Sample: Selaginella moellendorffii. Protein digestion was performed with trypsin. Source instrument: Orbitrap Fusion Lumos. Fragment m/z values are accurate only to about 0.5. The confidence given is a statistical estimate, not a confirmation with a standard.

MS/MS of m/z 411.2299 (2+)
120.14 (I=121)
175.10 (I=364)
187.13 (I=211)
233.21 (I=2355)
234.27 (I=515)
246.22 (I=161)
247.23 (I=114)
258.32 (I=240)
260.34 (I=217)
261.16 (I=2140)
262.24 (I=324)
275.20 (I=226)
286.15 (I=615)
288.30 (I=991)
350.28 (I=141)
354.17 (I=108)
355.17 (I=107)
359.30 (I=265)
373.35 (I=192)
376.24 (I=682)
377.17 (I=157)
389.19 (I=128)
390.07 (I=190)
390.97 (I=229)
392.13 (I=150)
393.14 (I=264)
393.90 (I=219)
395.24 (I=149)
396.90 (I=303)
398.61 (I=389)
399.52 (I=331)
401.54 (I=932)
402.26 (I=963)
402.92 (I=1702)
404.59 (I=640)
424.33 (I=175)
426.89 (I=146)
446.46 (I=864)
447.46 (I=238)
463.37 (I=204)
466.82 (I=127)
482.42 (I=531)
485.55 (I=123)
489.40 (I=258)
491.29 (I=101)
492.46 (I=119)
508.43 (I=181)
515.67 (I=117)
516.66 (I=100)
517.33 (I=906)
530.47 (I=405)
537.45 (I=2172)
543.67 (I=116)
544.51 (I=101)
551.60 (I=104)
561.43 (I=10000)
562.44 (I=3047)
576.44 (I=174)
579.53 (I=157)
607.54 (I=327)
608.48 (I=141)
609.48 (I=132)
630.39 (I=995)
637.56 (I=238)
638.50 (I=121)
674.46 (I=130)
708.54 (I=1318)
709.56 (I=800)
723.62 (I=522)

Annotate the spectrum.
175.10 y1 +R, 359.30 y3 +LA, 446.46 y4 +S, 561.43 y5 +D, 708.54 y6 +F, 261.16 b2 +IF, 376.24 b3 +D, 463.37 b4 +S, 233.21 a2, 402.26 parent-H2O++, 377.17 b3 M+1, 447.46 y4 M+1, 562.44 y5 M+1

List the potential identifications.
1. IFDSLAR: confident

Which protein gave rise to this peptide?
glutathione transferase (SELMODRAFT_271400, D8S8N6), residues 105 to 111.

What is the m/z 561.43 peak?
Assignment for m/z 561.43: y5, i.e. the last 5 residues (DSLAR), charge 1+.